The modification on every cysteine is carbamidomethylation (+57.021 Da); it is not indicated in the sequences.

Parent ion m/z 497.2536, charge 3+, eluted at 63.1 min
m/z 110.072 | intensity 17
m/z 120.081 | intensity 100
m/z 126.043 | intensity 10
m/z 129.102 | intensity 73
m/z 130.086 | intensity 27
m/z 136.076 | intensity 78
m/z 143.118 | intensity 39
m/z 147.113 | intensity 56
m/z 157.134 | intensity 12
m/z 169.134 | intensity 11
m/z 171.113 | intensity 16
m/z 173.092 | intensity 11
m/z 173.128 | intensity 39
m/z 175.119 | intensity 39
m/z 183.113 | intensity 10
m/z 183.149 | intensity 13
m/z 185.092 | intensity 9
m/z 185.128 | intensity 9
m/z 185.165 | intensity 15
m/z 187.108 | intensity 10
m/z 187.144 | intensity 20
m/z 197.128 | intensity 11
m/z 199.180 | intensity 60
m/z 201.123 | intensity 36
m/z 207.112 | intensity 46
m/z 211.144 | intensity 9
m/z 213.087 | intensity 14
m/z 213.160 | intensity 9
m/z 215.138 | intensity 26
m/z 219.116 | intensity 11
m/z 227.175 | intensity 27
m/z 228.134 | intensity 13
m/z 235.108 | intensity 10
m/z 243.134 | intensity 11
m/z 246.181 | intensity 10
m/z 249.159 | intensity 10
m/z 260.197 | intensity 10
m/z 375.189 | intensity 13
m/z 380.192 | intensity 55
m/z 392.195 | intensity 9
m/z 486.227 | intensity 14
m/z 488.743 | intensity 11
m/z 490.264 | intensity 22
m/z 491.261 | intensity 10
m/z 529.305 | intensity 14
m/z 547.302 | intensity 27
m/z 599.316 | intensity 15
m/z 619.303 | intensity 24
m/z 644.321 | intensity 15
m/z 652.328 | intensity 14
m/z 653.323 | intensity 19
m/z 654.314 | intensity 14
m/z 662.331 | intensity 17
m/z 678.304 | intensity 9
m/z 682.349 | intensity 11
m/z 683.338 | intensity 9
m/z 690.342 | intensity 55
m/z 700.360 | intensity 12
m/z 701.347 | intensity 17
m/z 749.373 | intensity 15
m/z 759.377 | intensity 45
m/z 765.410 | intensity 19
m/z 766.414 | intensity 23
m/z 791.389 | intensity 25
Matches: {"VTATVNDVAESVER": "90%"}
Monoisotopic mass: 1488.7420 Da
Precursor mass error: -2.0 ppm
Backbone bonds with an ion: 6 of 13
Order taken from the database: V1-T2, A3-D7, S11-E13
Ions assigned:
175.119: y1 +R
490.264: y4 +SVE
619.303: y5 +E
690.342: y6 +A
201.123: b2 +VT
701.347: b7
183.113: b2-H2O
683.338: b7-H2O
173.128: a2

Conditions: Proteins were proteolysed with trypsin.